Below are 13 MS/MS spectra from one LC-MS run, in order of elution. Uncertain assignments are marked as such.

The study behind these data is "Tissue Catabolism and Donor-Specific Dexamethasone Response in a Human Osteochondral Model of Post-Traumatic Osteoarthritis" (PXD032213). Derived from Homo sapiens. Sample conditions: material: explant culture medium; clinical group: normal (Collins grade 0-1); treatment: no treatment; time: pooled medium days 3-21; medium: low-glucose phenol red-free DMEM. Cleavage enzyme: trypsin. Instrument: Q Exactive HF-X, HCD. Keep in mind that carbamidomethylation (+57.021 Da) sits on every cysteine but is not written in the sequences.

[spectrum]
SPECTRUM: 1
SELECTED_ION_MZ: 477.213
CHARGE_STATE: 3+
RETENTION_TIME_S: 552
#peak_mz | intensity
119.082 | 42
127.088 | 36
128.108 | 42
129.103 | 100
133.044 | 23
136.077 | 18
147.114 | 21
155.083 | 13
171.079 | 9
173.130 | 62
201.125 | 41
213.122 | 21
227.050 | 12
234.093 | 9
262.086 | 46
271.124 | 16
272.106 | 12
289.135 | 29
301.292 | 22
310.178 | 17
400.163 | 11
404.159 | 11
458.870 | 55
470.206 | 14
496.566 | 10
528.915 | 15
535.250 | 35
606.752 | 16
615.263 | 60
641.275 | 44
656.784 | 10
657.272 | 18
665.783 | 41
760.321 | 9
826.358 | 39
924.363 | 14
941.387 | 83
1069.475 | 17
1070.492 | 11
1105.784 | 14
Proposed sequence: VTCKN[+0.9840]GQGNCYK (99%)
Molecular formula: C57H92N18O21S2 | Calculated monoisotopic mass: 1428.6126 Da | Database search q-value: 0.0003 | Stretches of unproven order: G6-Q7, G8-N9
Ion assignments:
* 129.103 = y1-H2O
* 941.387 = y8
* 173.130 = a2
* 615.263 = y10²⁺
* 262.086 = int TC
* 641.275 = y5
* 665.783 = y11²⁺
* 201.125 = b2
* 826.358 = y7
* 535.250 = y9²⁺
* 289.135 = int CK
* 133.044 = immonium C(cam)
* 147.114 = y1
* 657.272 = y11-NH3²⁺
* 136.077 = immonium Y
* 310.178 = y2
* 1069.475 = y9
* 606.752 = y10-NH3²⁺
* 470.206 = y3
* 924.363 = y8-NH3
* 656.784 = y11-H2O²⁺
* 234.093 = int TC-CO

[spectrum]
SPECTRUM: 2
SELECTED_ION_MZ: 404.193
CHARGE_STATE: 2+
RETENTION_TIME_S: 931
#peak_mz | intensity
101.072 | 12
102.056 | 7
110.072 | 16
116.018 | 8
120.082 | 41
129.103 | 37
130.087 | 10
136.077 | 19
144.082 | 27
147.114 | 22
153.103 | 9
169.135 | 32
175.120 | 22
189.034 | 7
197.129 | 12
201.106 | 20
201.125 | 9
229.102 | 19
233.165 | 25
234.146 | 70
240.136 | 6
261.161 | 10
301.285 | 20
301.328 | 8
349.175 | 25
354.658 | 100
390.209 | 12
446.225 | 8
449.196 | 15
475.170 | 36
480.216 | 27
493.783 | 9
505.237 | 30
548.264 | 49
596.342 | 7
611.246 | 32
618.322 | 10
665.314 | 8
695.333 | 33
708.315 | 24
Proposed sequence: VPMMN[+0.9840]SK (99%)
Molecular formula: C33H58N8O11S2 | Calculated monoisotopic mass: 806.3666 Da | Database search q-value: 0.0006 | Stretches of unproven order: none
Ion assignments:
* 354.658 = y6²⁺
* 234.146 = y2
* 129.103 = y1-H2O
* 475.170 = int PMMN[+0.9840]
* 169.135 = a2
* 611.246 = y5
* 480.216 = y4
* 349.175 = y3
* 708.315 = y6
* 147.114 = y1
* 197.129 = b2
* 130.087 = y1-NH3

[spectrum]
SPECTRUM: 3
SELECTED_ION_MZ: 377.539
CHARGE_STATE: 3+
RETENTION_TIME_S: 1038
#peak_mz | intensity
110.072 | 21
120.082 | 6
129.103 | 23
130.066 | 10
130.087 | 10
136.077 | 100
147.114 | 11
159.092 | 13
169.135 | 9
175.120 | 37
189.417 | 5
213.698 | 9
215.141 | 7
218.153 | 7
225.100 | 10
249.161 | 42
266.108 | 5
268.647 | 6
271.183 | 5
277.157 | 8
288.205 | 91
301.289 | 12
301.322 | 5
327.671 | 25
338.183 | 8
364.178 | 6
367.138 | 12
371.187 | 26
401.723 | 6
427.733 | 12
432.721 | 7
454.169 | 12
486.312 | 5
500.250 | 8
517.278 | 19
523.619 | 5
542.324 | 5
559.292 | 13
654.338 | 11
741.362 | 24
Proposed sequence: LYLSHNDIR (99%)
Molecular formula: C50H79N15O15 | Calculated monoisotopic mass: 1129.5880 Da | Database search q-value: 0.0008 | Stretches of unproven order: L1-Y2, N6-D7
Ion assignments:
* 136.077 = immonium Y
* 288.205 = y2
* 249.161 = a2
* 175.120 = y1
* 371.187 = y6²⁺
* 327.671 = y5²⁺
* 741.362 = y6
* 110.072 = immonium H
* 517.278 = y4
* 367.138 = int HND
* 454.169 = int SHND
* 427.733 = y7²⁺
* 654.338 = y5
* 225.100 = int SH
* 277.157 = b2
* 500.250 = y4-NH3
* 338.183 = int LSH
* 271.183 = y2-NH3

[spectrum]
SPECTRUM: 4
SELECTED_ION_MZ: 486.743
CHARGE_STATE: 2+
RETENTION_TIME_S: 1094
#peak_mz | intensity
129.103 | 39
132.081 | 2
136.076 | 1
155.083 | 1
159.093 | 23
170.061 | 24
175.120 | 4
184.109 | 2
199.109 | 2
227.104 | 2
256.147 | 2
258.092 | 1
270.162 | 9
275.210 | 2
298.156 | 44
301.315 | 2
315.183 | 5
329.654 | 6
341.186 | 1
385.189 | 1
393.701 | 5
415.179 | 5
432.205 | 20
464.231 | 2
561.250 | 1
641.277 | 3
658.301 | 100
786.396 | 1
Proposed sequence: WKPEPCR (99%)
Molecular formula: C43H65N13O11S | Calculated monoisotopic mass: 971.4647 Da | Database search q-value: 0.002 | Stretches of unproven order: P5-C6
Ion assignments:
* 658.301 = y5
* 298.156 = b2-NH3
* 159.093 = immonium W
* 432.205 = y3
* 329.654 = y5²⁺
* 415.179 = y3-NH3
* 315.183 = b2
* 393.701 = y6²⁺
* 175.120 = y1
* 641.277 = y5-NH3
* 227.104 = int PE
* 199.109 = int PE-CO
* 561.250 = y4
* 258.092 = int PC
* 385.189 = y6-NH3²⁺
* 786.396 = y6

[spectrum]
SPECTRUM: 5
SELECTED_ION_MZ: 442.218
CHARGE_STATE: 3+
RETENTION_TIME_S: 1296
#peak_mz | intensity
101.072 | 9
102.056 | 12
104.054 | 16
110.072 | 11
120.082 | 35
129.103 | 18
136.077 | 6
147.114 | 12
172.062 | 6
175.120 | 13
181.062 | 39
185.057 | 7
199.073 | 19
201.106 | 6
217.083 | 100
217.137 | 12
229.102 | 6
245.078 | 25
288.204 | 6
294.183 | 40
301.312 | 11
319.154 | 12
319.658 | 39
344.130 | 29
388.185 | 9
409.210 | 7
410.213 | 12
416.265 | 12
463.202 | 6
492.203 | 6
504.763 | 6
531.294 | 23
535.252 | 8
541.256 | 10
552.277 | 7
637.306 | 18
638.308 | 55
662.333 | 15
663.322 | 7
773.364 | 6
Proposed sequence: KDSGFQMN[+0.9840]QLR (98%)
Molecular formula: C55H89N17O19S | Calculated monoisotopic mass: 1323.6241 Da | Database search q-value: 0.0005 | Stretches of unproven order: K1-D2, S3-G4
Ion assignments:
* 120.082 = immonium F
* 531.294 = y4
* 104.054 = immonium M
* 662.333 = y5
* 175.120 = y1
* 416.265 = y3
* 541.256 = y9²⁺
* 101.072 = immonium Q
* 388.185 = b4
* 535.252 = b5
* 663.322 = b6
* 773.364 = y6-NH3
* 288.204 = y2

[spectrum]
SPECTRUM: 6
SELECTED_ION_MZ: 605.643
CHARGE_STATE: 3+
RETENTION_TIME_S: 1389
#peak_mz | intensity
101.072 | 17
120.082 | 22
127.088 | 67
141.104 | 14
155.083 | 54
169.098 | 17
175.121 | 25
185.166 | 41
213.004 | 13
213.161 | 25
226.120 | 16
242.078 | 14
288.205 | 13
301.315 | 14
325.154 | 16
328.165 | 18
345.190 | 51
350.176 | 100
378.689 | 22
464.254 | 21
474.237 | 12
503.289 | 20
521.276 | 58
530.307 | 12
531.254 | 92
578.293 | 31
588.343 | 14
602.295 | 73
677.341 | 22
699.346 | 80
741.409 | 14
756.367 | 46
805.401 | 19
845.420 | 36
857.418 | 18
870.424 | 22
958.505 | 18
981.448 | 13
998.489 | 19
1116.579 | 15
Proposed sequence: GPP[+15.9949]GPVGPP[+15.9949]GLTGPAGEP[+15.9949]GR (70%)
Ion assignments:
* 350.176 = y7²⁺
* 531.254 = y5
* 699.346 = y7
* 602.295 = y6
* 127.088 = a2
* 521.276 = b6
* 155.083 = b2
* 345.190 = y3
* 756.367 = y8
* 845.420 = b10
* 578.293 = b7
* 175.121 = y1
* 378.689 = y8²⁺
* 464.254 = int PP[+15.9949]GPV
* 857.418 = y9
* 958.505 = b11
* 328.165 = y3-NH3
* 169.098 = int PA
* 325.154 = b4
* 226.120 = int GPA
* 1116.579 = b13
* 141.104 = int PA-CO
* 474.237 = y4

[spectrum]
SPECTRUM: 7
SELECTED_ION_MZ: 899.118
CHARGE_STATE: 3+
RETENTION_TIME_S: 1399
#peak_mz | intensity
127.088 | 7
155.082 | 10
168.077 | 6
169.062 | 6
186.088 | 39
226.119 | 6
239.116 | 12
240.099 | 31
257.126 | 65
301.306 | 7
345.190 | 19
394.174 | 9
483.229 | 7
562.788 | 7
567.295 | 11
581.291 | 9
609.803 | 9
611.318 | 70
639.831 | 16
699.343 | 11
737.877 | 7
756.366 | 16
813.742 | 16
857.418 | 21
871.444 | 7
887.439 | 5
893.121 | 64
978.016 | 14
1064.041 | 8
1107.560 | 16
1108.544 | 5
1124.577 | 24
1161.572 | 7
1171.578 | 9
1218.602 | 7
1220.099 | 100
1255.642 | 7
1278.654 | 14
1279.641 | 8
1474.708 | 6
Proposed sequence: QGAPGASGDRGPP[+15.9949]GPVGPPGLTGPAGEP[+15.9949]GR (65%)
Ion assignments:
* 1220.099 = y27²⁺
* 611.318 = y13²⁺
* 257.126 = b3
* 893.121 = prec-H2O³⁺
* 186.088 = b2
* 240.099 = b3-NH3
* 1124.577 = y12
* 857.418 = y9
* 345.190 = y3
* 639.831 = y14²⁺
* 1107.560 = y24²⁺
* 756.366 = y8
* 813.742 = y27³⁺
* 978.016 = y21²⁺
* 1278.654 = y14
* 239.116 = b3-H2O
* 699.343 = y7
* 155.082 = int PG
* 394.174 = b5-NH3
* 1171.578 = y26²⁺
* 1064.041 = y23²⁺
* 871.444 = y19²⁺
* 562.788 = y12²⁺
* 127.088 = int PG-CO
* 1255.642 = y28²⁺
* 1474.708 = b17
* 169.062 = b2-NH3
* 226.119 = int GAP
* 168.077 = b2-H2O

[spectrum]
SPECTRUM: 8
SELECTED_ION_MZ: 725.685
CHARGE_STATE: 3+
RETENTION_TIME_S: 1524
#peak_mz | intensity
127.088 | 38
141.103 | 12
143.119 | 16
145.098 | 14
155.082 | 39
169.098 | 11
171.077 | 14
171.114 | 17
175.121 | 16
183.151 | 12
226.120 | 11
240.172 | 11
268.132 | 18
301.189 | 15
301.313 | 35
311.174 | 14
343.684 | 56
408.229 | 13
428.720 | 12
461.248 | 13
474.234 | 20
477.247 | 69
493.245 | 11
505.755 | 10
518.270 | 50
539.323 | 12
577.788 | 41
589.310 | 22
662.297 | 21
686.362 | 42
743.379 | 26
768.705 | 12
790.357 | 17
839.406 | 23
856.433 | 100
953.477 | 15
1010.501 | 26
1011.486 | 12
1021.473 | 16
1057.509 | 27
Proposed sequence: GASGPAGPP[+15.9949]GAQGPPGLQGMP[+15.9949]GER (35%)
Ion assignments:
* 577.788 = y11²⁺
* 1057.509 = y10
* 839.406 = y17²⁺
* 662.297 = y6
* 474.234 = y4
* 790.357 = y7
* 175.121 = y1
* 1021.473 = b13

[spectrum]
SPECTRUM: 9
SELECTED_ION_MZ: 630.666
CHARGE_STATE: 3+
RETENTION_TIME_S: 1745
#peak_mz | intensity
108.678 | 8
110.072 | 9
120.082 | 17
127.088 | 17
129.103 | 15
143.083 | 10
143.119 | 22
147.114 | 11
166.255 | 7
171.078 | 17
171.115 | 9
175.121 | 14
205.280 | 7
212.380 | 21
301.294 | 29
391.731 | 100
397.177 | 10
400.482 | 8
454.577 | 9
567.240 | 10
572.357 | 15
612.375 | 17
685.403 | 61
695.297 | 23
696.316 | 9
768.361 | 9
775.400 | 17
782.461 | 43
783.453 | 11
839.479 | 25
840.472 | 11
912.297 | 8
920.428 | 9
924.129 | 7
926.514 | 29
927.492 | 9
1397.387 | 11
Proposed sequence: GLP[+15.9949]GPP[+15.9949]GEAGVSGPP[+15.9949]GGIGLR (35%)
Ion assignments:
* 391.731 = y8²⁺
* 685.403 = y7
* 782.461 = y8
* 926.514 = y10
* 839.479 = y9
* 143.119 = a2
* 171.078 = int P[+15.9949]G
* 775.400 = y17²⁺
* 572.357 = y6
* 175.121 = y1
* 397.177 = int PP[+15.9949]GE
* 143.083 = int P[+15.9949]G-CO
* 171.115 = b2

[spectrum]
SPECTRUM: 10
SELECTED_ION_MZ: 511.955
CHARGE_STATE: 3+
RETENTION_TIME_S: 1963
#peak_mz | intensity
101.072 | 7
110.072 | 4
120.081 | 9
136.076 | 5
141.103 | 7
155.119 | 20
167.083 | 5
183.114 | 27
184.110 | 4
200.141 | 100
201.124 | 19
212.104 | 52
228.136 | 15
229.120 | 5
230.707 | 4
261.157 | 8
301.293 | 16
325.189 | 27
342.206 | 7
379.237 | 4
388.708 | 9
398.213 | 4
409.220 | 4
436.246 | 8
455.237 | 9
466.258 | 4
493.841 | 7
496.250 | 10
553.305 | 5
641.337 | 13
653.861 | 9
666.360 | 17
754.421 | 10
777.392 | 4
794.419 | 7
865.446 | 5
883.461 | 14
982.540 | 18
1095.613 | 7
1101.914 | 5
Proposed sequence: NLPNIVELSVGHNK (99%)
Molecular formula: C67H112N20O21 | Calculated monoisotopic mass: 1532.8311 Da | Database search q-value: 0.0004 | Stretches of unproven order: N1-L2, S9-V10, N13-K14
Ion assignments:
* 200.141 = a2
* 212.104 = int PN
* 183.114 = int LS-H2O
* 325.189 = b3
* 201.124 = int LS
* 982.540 = y9
* 228.136 = b2
* 883.461 = y8
* 641.337 = y6
* 754.421 = y7
* 653.861 = y12²⁺
* 455.237 = y4
* 261.157 = y2
* 436.246 = y12³⁺
* 1095.613 = y10
* 342.206 = int IVE
* 865.446 = y8-H2O
* 229.120 = int VE
* 398.213 = y3
* 110.072 = immonium H
* 184.110 = int PN-CO

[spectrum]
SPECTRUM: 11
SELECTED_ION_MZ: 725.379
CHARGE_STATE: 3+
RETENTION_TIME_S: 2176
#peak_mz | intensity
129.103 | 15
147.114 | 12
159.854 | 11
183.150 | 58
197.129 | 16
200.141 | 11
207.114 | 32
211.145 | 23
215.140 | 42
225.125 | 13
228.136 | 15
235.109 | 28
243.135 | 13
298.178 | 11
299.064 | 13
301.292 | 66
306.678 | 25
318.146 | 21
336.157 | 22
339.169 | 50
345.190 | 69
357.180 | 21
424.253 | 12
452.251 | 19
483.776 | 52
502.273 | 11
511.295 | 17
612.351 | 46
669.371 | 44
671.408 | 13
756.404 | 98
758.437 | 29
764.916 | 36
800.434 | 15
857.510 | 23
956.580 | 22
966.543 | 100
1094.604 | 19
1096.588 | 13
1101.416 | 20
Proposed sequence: SFTLASSETGVGAPISGPGIP[+15.9949]GR (40%)
Ion assignments:
* 966.543 = y10
* 756.404 = y8
* 345.190 = y3
* 183.150 = int PI-CO
* 483.776 = y10²⁺
* 612.351 = y6
* 669.371 = y7
* 215.140 = int TL
* 207.114 = a2
* 235.109 = b2
* 306.678 = y6²⁺
* 211.145 = int PI
* 336.157 = b3
* 318.146 = b3-H2O
* 1094.604 = y12
* 452.251 = int PISGP
* 197.129 = int TL-H2O
* 228.136 = int VGA
* 298.178 = int PIS
* 502.273 = b5-H2O

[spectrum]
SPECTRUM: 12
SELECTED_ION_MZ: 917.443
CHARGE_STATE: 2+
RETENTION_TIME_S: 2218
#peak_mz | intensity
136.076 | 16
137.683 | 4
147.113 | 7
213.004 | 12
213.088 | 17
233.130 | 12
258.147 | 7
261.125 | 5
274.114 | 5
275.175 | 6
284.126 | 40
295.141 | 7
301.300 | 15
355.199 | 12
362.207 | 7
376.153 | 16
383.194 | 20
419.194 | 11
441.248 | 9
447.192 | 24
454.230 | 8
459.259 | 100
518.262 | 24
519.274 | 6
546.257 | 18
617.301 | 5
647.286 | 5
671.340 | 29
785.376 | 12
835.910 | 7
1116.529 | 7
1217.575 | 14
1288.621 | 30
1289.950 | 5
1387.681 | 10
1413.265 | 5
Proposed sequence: YPDAVATW[+31.9898]LNPDPSQK (85%)
Molecular formula: C82H120N20O28 | Calculated monoisotopic mass: 1832.8581 Da | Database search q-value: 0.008 | Stretches of unproven order: W8-L9, P11-D12
Ion assignments:
* 459.259 = y4
* 284.126 = int PDA
* 1288.621 = y11
* 671.340 = y6
* 518.262 = a5
* 447.192 = b4
* 383.194 = int PDAV
* 546.257 = b5
* 213.088 = int PD
* 376.153 = b3
* 136.076 = immonium Y
* 1217.575 = y10
* 233.130 = a2
* 785.376 = y7
* 419.194 = a4
* 1387.681 = y12
* 441.248 = y4-H2O
* 454.230 = int PDAVA
* 147.113 = y1
* 1116.529 = y9
* 835.910 = y15²⁺
* 362.207 = y3
* 258.147 = y2-NH3
* 275.175 = y2
* 617.301 = b6
* 261.125 = b2

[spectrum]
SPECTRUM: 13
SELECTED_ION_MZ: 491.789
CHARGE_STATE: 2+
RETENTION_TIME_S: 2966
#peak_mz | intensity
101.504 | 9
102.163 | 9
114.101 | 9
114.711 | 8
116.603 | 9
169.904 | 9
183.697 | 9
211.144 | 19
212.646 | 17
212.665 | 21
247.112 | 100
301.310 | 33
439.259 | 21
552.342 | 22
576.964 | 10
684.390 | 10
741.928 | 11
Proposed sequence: LPIIDIAPM (75%)
Ion assignments:
* 247.112 = y2
* 552.342 = b5
* 439.259 = int PIID
* 211.144 = b2